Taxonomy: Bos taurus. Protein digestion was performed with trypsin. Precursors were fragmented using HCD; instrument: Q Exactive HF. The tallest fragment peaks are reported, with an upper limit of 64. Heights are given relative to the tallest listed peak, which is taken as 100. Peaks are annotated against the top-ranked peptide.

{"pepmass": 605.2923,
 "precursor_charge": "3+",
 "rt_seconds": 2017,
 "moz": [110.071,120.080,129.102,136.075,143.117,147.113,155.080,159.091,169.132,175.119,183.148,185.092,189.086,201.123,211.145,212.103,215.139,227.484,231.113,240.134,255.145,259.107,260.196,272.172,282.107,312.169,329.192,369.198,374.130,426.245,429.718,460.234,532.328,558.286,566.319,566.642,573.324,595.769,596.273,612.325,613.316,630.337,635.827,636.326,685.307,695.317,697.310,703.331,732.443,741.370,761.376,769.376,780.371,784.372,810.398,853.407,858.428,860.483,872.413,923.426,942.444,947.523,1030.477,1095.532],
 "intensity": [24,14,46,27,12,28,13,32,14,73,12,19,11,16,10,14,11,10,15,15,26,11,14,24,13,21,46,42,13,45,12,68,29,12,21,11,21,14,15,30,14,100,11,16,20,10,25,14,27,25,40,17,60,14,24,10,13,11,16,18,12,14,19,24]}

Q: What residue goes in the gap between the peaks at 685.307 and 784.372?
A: The distance between the peaks is 99.065, which fits the residue mass of valine (V), 99.068.

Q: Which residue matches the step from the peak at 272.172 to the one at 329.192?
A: The match is glycine (G): gap 57.020, residue mass 57.021.

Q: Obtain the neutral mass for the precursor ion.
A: By the relation M = (m/z − 1.00728) × 3, M is 1812.855 Da.

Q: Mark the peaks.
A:
m/z 175.12: y1
m/z 272.17: y2
m/z 329.19: y3
m/z 426.25: y4
m/z 612.33: y5
m/z 741.37: y6
m/z 872.41: y7
m/z 1030.48: y9
m/z 685.31: b7
m/z 784.37: b8
m/z 942.44: b10
m/z 255.15: y2-NH3
m/z 312.17: y3-NH3
m/z 240.13: b2-H2O
m/z 853.41: b9-H2O
m/z 159.09: imm. W

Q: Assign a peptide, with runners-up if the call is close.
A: KEPASDGVSAMEWPGPR
Estimated confidence: 0.99

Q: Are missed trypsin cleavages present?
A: missed=1; after K1.

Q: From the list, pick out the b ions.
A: b7, b8 and b10.

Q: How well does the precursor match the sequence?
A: The calculated m/z equals 605.2894; accordingly, the error equals +4.7 ppm.

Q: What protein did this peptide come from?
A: NAD(P)H oxidase (H2O2-forming) (DUOX2, E1BMS3), residues 640 to 656.